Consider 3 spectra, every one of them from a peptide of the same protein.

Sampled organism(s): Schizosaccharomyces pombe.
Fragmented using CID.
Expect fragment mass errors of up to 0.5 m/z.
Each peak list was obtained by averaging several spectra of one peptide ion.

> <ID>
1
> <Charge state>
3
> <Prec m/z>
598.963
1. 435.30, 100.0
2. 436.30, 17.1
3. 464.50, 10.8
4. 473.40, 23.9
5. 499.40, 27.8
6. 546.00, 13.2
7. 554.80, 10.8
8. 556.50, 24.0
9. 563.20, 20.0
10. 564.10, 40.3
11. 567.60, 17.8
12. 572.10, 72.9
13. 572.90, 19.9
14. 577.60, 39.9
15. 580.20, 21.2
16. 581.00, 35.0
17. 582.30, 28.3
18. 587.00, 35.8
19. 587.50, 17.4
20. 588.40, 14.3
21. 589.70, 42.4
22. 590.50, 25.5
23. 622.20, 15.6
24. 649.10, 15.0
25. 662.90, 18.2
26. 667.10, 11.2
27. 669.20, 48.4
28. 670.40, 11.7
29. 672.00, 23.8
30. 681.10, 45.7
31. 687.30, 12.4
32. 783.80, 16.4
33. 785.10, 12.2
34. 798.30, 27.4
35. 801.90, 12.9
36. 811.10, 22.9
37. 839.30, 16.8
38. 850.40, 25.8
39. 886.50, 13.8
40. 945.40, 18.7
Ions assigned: {"435.30": "y3", "582.30": "y4", "669.20": "y5", "798.30": "y6", "945.40": "y7", "473.40": "y7^2+", "649.10": "y10^2+", "687.30": "b7", "850.40": "b8", "564.10": "b10^2+", "681.10": "b12^2+", "811.10": "b14^2+", "672.00": "b12-H2O^2+", "499.40": "b5 or b9^2+", "554.80": "y8^2+ or b10-H2O^2+", "436.30": "y3 13C"}
Peptide: KISAVSTYFESM[Oxidation]PYR (prob. 99%)

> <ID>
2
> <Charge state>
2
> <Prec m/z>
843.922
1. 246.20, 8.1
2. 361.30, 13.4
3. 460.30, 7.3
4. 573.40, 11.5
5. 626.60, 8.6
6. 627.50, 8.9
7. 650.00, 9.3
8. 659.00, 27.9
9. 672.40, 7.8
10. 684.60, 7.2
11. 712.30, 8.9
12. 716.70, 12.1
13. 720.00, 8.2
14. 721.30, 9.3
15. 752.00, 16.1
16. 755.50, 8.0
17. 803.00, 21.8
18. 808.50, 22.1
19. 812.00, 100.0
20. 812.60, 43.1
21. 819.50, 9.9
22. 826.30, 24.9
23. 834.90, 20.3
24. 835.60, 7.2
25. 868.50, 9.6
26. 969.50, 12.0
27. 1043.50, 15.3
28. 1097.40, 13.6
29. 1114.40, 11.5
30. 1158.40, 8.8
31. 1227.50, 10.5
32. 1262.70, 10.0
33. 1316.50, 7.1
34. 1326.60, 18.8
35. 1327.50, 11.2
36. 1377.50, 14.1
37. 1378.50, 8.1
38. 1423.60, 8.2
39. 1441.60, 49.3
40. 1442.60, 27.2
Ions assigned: {"246.20": "y2", "361.30": "y3", "460.30": "y4", "573.40": "y5", "672.40": "y6", "819.50": "y7", "1043.50": "y9", "1158.40": "y10", "1316.50": "y12", "659.00": "y12^2+", "716.70": "y13^2+", "752.00": "y14^2+", "868.50": "b9", "1114.40": "b11", "1227.50": "b12", "1326.60": "b13", "1441.60": "b14", "721.30": "b14^2+", "650.00": "y12-H2O^2+", "1423.60": "b14-H2O", "834.90": "parent-H2O^2+", "1327.50": "b13 13C", "1442.60": "b14 13C"}
Peptide: LAADGTDSHM[Oxidation]VLVDVK (prob. 99%)

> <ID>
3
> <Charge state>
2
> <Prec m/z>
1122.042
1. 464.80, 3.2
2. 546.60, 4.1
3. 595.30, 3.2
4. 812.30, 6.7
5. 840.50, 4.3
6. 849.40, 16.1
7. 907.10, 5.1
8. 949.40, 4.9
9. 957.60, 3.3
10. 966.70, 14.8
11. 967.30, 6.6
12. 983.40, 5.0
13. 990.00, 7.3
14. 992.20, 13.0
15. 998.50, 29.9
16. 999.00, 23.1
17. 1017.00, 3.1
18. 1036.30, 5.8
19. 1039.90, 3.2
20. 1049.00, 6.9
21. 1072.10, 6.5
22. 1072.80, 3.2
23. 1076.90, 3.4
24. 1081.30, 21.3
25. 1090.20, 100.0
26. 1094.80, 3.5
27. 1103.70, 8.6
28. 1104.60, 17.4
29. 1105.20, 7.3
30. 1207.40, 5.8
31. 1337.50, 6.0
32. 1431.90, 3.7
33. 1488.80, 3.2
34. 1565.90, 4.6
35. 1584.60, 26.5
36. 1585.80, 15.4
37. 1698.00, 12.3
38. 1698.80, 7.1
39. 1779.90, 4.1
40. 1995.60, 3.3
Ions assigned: {"812.30": "y7", "949.40": "y8", "1036.30": "y9", "1584.60": "y15", "1698.00": "y16", "849.40": "y16^2+", "907.10": "y17^2+", "992.20": "y19^2+", "957.60": "b10", "1207.40": "b12", "1488.80": "b15", "1779.90": "b17", "1995.60": "b19", "998.50": "b19^2+", "1049.00": "b20^2+", "840.50": "y16-H2O^2+", "1698.80": "y16 13C"}
Peptide: LM[Oxidation]GLDLPSGGHLSHGYQTDTK (prob. 99%)

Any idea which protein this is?
Probable serine hydroxymethyltransferase, cytosolic (SPAC24C9.12c, O13972).

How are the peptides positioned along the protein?
LMGLDLPSGGHLSHGYQTDTK (124-144), KISAVSTYFESMPYR (145-159), LAADGTDSHMVLVDVK (334-349).

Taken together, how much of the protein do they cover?
52 of 467 residues; coverage 11%.